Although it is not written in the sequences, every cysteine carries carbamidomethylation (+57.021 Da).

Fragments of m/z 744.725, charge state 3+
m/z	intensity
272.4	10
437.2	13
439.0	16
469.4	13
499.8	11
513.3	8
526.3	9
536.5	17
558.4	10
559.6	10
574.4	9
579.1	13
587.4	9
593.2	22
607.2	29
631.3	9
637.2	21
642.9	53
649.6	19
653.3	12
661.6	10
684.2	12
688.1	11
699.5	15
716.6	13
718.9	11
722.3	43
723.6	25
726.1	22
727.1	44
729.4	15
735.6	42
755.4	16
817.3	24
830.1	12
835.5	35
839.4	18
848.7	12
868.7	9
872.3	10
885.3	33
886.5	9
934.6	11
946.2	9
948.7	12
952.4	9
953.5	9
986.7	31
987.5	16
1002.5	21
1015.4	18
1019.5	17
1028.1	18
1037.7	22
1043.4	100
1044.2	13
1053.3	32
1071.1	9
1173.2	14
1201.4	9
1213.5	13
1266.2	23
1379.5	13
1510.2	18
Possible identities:
1. SAAQDAEVISVAAALLEEM(ox)GIK	0.90
Modified residues: oxidation on M19 | Formula: C95H162N24O35S | Explained intensity: 42% | Protein: Histidine--tRNA ligase (hisS, A0A136WDP9) | Residues: 135-156 | Protein's organism: Anaerotignum neopropionicum | Neutral mass: 2231.153 Da | Peptide ends: one end was not made by the enzyme
Peaks accounted for:
b11++	536.5
y5	593.2
b13++	607.2
y12++	631.3
b14++	642.9
b15++	699.5
y6	722.3
y7-H2O	817.3
y7	835.5
b9 or b18++	885.3
y8	948.7
b20++	986.7
y9-NH3 or y19++	1002.5
y9	1019.5
y20++	1037.7
b21++	1043.4
b13	1213.5

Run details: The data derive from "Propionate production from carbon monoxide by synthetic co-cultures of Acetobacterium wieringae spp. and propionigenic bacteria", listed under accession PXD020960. The study covers Acetobacterium wieringae and Anaerotignum neopropionicum DSM 3847. Experimental condition: strain: Acetobacterium wieringae strain JM + Anaerotignum neopropionicum DSM 3847; material: cell pellet; treatment: carbon monoxide with 20 mM acetate; medium: basal medium with 1 mM formate, 0.1 g/L yeast extract, 20 mM acetate, CO/N2/CO2 (50:30:20) headspace; time: day 15; extract: SDS lysate, in-gel trypsin digest; fraction: gel slice 1. Protease used: trypsin. Fragmentation: CID; instrument: LTQ Orbitrap. Fragment masses are of low resolution, good to about 0.5 m/z.